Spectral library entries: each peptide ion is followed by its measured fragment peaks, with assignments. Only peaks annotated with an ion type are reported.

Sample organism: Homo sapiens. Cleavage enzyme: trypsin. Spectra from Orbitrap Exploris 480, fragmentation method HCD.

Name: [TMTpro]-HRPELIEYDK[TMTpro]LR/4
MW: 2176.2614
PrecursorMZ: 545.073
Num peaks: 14
110.0712 86 immonium H
112.0868 18 immonium R-NH3
136.0756 30 immonium Y
158.0923 23 y1-NH3
175.1188 100 y1
288.2026 14 y2
305.2143 44 cleaved tag
360.7553 14 y3 2+
404.2245 10 b4-NH3 2+
412.7372 8 b4 2+
590.3445 18 b7 2+
729.3883 10 b9 2+
729.8880 13 b9 2+ iso1
790.4559 10 y10 2+
Assignment confidence: 0.99